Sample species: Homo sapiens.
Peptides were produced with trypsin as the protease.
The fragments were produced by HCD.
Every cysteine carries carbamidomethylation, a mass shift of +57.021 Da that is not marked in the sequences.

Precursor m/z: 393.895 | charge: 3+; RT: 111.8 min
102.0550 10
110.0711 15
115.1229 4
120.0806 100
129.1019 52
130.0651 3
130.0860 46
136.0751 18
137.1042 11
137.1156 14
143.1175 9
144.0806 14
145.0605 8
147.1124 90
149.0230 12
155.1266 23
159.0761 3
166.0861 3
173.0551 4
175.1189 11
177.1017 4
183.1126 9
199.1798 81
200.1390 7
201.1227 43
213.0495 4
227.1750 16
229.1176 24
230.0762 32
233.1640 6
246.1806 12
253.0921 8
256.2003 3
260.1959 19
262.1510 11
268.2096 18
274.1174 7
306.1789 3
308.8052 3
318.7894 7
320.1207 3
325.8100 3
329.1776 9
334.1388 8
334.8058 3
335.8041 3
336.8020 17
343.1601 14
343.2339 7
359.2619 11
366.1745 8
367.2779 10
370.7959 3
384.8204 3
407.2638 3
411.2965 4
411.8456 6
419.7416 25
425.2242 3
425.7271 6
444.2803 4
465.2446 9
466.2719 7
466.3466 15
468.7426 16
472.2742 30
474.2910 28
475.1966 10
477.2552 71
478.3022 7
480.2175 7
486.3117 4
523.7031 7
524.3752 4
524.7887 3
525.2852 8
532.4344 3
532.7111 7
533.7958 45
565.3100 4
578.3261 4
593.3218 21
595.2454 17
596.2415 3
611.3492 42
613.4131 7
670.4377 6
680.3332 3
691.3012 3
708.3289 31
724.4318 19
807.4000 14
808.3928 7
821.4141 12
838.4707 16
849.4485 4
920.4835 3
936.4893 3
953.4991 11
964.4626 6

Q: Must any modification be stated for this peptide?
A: The answer is no.

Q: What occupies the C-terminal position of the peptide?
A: Lysine, K.

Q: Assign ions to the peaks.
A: Imm-H 110.0711, y1-H2O 129.1019, y1-NH3 130.0860, y1 147.1124, a2 199.1798, b2 227.1750, y2 246.1806, y5^2 306.1789, internal LDN 343.1601, y3 359.2619, internal LHD 366.1745, y7^2 419.7416, internal HDLV 465.2446, y8-NH3^2 468.7426, y4 474.2910, y8^2 477.2552, internal DNLH 480.2175, y9-H2O^2 524.7887, y9-NH3^2 525.2852, y9^2 533.7958, y5 611.3492, y6 724.4318, b7 821.4141, y7 838.4707, y8 953.4991

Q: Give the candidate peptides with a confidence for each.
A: LLDNLHDLVK - 0.99

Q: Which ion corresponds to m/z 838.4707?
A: m/z 838.4707 is due to y7, that is, the last 7 residues (NLHDLVK), charge 1+.

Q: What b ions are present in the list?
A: b2 and b7.

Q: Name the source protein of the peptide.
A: Progesterone receptor (PGR, P06401), residues 876 to 885.